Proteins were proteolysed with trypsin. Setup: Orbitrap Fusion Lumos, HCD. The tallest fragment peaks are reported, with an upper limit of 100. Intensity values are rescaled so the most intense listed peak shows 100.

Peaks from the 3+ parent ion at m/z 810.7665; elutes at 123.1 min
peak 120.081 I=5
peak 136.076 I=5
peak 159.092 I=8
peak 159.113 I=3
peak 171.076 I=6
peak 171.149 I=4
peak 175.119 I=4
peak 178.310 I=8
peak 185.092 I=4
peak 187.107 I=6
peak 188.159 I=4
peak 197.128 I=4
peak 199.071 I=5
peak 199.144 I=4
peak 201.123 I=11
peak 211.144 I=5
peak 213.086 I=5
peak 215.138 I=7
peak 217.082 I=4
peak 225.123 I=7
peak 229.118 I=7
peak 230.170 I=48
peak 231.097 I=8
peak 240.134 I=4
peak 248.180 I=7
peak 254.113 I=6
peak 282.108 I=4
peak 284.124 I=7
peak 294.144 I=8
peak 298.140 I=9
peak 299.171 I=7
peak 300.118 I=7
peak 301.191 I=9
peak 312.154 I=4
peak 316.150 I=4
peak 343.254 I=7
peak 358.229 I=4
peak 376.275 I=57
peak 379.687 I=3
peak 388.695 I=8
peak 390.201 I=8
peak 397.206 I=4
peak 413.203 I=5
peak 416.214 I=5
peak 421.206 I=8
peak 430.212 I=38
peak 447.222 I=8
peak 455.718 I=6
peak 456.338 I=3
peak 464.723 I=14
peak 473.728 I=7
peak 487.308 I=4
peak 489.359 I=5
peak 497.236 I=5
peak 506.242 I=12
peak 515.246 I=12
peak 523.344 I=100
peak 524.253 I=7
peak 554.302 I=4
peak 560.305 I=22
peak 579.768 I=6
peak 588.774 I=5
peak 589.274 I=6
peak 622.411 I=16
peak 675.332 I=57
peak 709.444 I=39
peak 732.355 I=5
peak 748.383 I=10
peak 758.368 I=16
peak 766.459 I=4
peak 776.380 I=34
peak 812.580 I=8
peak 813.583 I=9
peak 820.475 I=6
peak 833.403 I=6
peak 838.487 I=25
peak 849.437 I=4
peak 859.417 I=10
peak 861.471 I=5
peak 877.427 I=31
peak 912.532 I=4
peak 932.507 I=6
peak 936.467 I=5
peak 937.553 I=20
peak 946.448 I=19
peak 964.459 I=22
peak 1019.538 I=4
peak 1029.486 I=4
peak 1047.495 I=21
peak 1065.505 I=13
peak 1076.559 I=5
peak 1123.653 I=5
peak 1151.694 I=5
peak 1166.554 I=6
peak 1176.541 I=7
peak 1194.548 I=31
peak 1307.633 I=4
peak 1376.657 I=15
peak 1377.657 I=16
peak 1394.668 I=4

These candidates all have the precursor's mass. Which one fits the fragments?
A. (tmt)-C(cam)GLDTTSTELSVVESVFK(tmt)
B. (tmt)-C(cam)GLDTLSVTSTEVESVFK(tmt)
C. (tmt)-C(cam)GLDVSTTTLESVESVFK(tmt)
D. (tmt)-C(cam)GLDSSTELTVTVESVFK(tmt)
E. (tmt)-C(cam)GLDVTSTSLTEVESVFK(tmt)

A: (tmt)-C(cam)GLDTTSTELSVVESVFK(tmt). Matched fragment ions of the b and y series: 18 for A, 11 for B, 10 for C, 10 for D and 10 for E.

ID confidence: 0.99
Fragment matches: y1 376.275; y2 523.344; y3 622.411; y4 709.444; y5 838.487; y6 937.553; y8 1123.653; b1 390.201; b2 447.222; b3 560.305; b4 675.332; b5 776.380; b6 877.427; b7 964.459; b8 1065.505; b9 1194.548; b10 1307.633; b11 1394.668; y5-H2O 820.475; b5-H2O 758.368; b6-H2O 859.417; b7-H2O 946.448; b8-H2O 1047.495; b9-H2O 1176.541; b11-H2O 1376.657; a5 748.383; a6 849.437; a7 936.467; a9 1166.554; int(SV-CO) 159.113; int(VV-CO) 171.149; int(SV) 187.107; int(DT-H2O) 199.071; int(VV) 199.144; int(LS) 201.123; int(TE-H2O) 213.086; int(DT) 217.082; int(LD) 229.118; int(TE) 231.097; int(VES-H2O) 298.140; int(VES) 316.150; Imm-F 120.081; cleaved tag 230.170; b11-H2O 13C 1377.657